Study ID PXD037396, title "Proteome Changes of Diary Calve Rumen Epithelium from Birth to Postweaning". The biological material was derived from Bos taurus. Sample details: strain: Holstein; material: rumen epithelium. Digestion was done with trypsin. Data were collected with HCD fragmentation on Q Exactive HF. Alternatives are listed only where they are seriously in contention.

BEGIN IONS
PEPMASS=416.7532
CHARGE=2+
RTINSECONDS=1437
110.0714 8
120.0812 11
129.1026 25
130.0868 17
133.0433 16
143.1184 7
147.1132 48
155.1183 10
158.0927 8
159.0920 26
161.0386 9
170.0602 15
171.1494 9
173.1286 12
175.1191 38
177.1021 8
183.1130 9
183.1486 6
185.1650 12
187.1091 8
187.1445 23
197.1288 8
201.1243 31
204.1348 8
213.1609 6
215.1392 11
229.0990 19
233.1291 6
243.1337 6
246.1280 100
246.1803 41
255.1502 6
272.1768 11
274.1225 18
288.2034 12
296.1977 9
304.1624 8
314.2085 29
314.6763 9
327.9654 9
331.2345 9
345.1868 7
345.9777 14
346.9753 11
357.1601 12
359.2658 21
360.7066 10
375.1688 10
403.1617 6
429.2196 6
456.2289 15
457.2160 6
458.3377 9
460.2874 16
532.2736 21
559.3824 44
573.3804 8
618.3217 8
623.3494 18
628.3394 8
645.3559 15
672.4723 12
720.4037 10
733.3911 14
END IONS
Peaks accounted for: 147.11 -> y1, 246.18 -> y2, 359.27 -> y3, 458.34 -> y4, 559.38 -> y5, 672.47 -> y6, 274.12 -> b2, 375.17 -> b3, 129.10 -> y1-H2O, 130.09 -> y1-NH3, 357.16 -> b3-H2O, 456.23 -> b4-H2O, 133.04 -> a1, 246.13 -> a2, 296.20 -> internal-LTV-H2O, 314.21 -> internal-LTV
Leading candidate: C(+57.02)LTVIVK - 99%
Elemental formula: C37H69N9O10S | Monoisotopic mass: 831.4888 Da | Error: +3.6 ppm | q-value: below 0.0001 | Protein match: Annexin A1 (ANXA1, P46193) | Species: Bos taurus | Observed mass: 831.492 Da